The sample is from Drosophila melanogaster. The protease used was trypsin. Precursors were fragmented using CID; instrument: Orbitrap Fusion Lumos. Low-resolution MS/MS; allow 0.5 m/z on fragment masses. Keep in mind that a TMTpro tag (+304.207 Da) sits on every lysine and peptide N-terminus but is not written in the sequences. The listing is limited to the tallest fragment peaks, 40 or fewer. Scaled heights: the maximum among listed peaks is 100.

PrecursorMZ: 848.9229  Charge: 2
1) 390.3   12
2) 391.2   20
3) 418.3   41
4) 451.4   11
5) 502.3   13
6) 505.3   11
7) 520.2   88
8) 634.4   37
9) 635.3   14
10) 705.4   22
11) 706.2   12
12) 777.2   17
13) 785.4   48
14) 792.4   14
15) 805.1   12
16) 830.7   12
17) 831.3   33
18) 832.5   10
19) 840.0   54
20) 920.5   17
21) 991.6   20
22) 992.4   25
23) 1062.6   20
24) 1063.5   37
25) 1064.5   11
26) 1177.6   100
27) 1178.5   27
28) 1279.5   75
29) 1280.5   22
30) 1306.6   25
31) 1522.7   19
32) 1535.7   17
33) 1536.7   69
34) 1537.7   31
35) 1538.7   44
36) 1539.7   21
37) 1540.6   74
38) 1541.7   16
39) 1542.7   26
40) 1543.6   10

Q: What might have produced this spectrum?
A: LSEASQAADESER
ID confidence: 99%
Next best: n/a

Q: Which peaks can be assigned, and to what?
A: {"a1": 390.3, "y3": 391.2, "b1": 418.3, "y4-H2O": 502.3, "b2": 505.3, "y4": 520.2, "b3": 634.4, "y5": 635.3, "b4": 705.4, "y7": 777.2, "b5": 792.4, "p-H2O^2+": 840.0, "b6": 920.5, "b7": 991.6, "y9": 992.4, "b8": 1062.6, "y10": 1063.5, "y10 iso1": 1064.5, "b9": 1177.6, "b9 iso1": 1178.5, "y12": 1279.5, "y12 iso1": 1280.5, "b10": 1306.6, "b12": 1522.7}

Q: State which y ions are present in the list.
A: y3, y4, y5, y7, y9, y10 and y12.

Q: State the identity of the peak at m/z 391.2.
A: m/z 391.2 corresponds to y3, i.e. the last 3 residues (SER), charge 1+.

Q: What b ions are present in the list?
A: b1, b2, b3, b4, b5, b6, b7, b8, b9, b10 and b12.

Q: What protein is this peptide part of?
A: Tropomyosin-1, isoforms 33/34 (Tm1, P49455), residues 113 to 125; it is shared, with other genes numbering 3.